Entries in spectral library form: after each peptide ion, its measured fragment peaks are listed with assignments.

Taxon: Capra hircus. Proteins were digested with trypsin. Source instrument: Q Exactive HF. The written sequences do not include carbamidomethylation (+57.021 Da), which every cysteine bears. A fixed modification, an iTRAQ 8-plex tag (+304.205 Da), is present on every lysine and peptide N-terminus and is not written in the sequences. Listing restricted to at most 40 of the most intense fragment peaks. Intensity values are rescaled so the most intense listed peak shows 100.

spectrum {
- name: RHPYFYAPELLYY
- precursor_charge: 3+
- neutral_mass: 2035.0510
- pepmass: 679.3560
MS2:
102.055 | 4 <immonium E>
110.071 | 14 <immonium H>
136.076 | 100 <immonium Y>
141.103 | 4 <AP-CO internal>
147.109 | 4
165.055 | 4
169.098 | 4 <AP internal>
182.082 | 5 <y1>
199.108 | 6 <PE-CO internal>
201.181 | 9
203.183 | 5
221.192 | 4
227.104 | 19 <PE internal>
227.424 | 12
249.158 | 5
340.186 | 6 <PEL internal>
345.144 | 8 <y2>
415.750 | 12
429.748 | 12 <b4++>
451.312 | 6
461.310 | 4 <b1>
489.282 | 7
489.786 | 8
503.283 | 21 <b5++>
503.782 | 22 <b5++ isotope>
570.818 | 7
571.312 | 12 <y4>
581.348 | 4 <b2-NH3>
584.816 | 19 <b6++>
585.313 | 25 <b6++ isotope>
598.383 | 3 <b2>
620.328 | 13 <b7++>
620.833 | 21
733.879 | 12
1005.542 | 4 <b5>
1141.634 | 4
1211.659 | 3
1212.664 | 5
1239.633 | 4
1240.647 | 6
}
Confidence in the match: 99%